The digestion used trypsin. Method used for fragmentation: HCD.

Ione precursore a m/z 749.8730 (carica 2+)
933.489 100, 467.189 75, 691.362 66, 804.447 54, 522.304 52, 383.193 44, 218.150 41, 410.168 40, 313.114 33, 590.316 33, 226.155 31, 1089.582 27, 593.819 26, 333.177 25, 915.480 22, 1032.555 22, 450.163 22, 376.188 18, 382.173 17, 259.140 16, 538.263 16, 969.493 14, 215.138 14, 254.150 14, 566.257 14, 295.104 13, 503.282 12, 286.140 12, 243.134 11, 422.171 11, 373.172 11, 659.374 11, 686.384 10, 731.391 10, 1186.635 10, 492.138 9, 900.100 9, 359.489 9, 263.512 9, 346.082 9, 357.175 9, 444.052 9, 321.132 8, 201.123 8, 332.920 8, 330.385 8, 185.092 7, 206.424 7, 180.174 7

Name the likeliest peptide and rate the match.
[Gln->pyro-Glu]-QSNPGVEITSGLDAK
Estimated confidence: near certain, 99%

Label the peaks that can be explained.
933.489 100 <y9>, 467.189 75 <b5>, 691.362 66 <y7>, 804.447 54 <y8>, 522.304 52 <?>, 383.193 44 <internal PGVE>, 218.150 41 <y2>, 410.168 40 <b4>, 313.114 33 <b3>, 590.316 33 <y6>, 226.155 31 <?>, 1089.582 27 <y11>, 593.819 26 <y12^2>, 333.177 25 <y3>, 915.480 22 <y9-H2O>, 1032.555 22 <y10>, 450.163 22 <b5-NH3>, 376.188 18 <?>, 382.173 17 <a4>, 259.140 16 <?>, 538.263 16 <a6>, 969.493 14 <?>, 215.138 14 <internal IT>, 254.150 14 <internal PGV>, 566.257 14 <b6>, 295.104 13 <b3-H2O>, 503.282 12 <y5>, 286.140 12 <internal GVE>, 243.134 11 <internal EI>, 422.171 11 <?>, 373.172 11 <internal SGLD>, 659.374 11 <?>, 686.384 10 <?>, 731.391 10 <?>, 1186.635 10 <y12>, 492.138 9 <?>, 900.100 9 <?>, 359.489 9 <?>, 263.512 9 <?>, 346.082 9 <?>, 357.175 9 <internal GLDA>, 444.052 9 <?>, 321.132 8 <?>, 201.123 8 <y2-NH3>, 332.920 8 <?>, 330.385 8 <?>, 185.092 7 <?>, 206.424 7 <?>, 180.174 7 <?>